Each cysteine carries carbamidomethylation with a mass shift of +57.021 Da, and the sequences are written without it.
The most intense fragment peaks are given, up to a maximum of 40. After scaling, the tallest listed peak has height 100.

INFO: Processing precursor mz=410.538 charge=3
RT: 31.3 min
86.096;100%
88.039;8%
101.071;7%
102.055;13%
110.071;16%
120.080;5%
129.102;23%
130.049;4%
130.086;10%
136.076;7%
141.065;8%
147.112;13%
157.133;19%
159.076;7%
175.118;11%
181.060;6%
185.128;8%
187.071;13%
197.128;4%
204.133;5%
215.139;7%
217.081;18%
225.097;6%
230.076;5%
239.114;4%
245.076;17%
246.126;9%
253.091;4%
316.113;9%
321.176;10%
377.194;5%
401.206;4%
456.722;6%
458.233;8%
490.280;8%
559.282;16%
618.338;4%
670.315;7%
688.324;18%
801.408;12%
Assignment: LADELETHSSK, very high, 99%
PTMs: none; Chemical formula: C51H84N14O21; Monoisotopic mass: 1228.5935 Da; Explained intensity: 78%; Measured neutral mass: 1228.592 Da; Residues the ladder does not order: L1-A2, D3-E4
Fragment assignments:
imm. L/I	86.096
imm. D	88.039
imm. E	102.055
imm. H	110.071
y1-H2O	129.102
y1-NH3	130.086
y1	147.112
a2	157.133
AD-CO internal	159.076
b2	185.128
AD internal	187.071
DE-CO internal	217.081
HS internal	225.097
TH internal	239.114
DE internal	245.076
ADE internal	316.113
y3	321.176
y7++	401.206
y8-H2O++	456.722
y4	458.233
y5	559.282
y6-H2O	670.315
y6	688.324
y7	801.408

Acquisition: Sample source (organism): Mytilus edulis. The sample: material: digestive gland mitochondria; extract: phosphoprotein enrichment; treatment: normoxic control. Proteolysis was carried out with trypsin. Instrument | Q Exactive.